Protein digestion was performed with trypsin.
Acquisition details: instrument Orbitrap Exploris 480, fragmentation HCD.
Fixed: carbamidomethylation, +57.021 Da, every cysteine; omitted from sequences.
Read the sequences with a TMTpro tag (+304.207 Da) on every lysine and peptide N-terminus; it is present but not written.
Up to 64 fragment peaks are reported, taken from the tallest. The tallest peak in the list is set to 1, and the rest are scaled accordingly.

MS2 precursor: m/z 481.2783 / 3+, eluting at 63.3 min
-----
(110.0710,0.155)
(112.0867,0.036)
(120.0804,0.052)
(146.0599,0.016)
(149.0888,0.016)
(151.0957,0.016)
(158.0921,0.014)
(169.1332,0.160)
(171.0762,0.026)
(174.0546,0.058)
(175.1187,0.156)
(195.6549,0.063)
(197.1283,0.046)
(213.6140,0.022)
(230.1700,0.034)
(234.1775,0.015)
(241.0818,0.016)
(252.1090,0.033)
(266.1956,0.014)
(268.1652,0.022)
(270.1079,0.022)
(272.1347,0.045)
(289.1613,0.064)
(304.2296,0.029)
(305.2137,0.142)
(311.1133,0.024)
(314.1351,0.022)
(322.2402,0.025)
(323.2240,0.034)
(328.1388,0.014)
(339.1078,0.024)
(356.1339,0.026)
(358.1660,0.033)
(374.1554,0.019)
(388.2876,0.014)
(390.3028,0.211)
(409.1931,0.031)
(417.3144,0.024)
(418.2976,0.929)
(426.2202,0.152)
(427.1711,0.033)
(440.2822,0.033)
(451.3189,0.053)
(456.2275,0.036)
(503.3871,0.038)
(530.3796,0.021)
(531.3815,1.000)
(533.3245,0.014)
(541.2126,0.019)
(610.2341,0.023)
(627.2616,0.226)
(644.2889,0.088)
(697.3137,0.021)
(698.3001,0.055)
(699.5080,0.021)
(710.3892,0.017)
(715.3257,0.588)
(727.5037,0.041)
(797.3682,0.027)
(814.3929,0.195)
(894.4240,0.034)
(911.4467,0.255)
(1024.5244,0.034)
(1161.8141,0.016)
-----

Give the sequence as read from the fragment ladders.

Precursor m/z 481.2783 at 3+ works out to 1440.813 Da neutral mass.

y ions in order from the C-terminus, measured from water plus a proton (19.018):
y1 175.1187: +156.1009 = R
y2 289.1613: +114.0426 = N
y3 426.2202: +137.0589 = H
y 644.2889: +218.0687 = a gap consistent with A + M(+15.99), or M + S
y 715.3257: +71.0368 = A
y 814.3929: +99.0672 = V
y 911.4467: +97.0538 = P
y 1024.5244: +113.0777 = L/I
From the last y ion to the intact peptide (MH+): 417.30 = L/I with the terminal +304.21

b ions: N-terminus first, starting mass one proton (1.007):
b1 418.2976: +417.2903 = L/I with the terminal +304.21
b2 531.3815: +113.0839 = L/I
b4 727.5037: +196.1222 = a gap consistent with P + V

These singly charged ions give only part of the sequence: LLPVA(218.0687 Da)HNR. L = Leu or Ile.

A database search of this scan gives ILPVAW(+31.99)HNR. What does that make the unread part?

- W(+31.99): calculated 218.069, observed 218.0687
The whole peptide comes to 1440.816 Da, against 1440.813 measured.

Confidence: high
Annotated peaks:
531.3815	b2
418.2976	b1
715.3257	y5
911.4467	y7
627.2616	y4-17
390.3028	a1
814.3929	y6
169.1332	int(PV-28)
175.1187	y1
110.0710	immonium H
426.2202	y3
305.2137	whole tag
644.2889	y4
289.1613	y2
698.3001	y5-17
197.1283	int(PV)
272.1347	y2-17
727.5037	b4
503.3871	a2
456.2275	y7^2
112.0867	immonium R-17
894.4240	y7-17
1024.5244	y8
427.1711	int(AW(+31.99)H)
358.1660	y5^2
252.1090	int(HN)
409.1931	y3-17
797.3682	y6-17
356.1339	int(W(+31.99)H)
213.6140	y3^2
314.1351	y4-17^2
268.1652	int(PVA)
699.5080	a4
541.2126	int(AW(+31.99)HN)
158.0921	y1-17
328.1388	int(W(+31.99)H-28)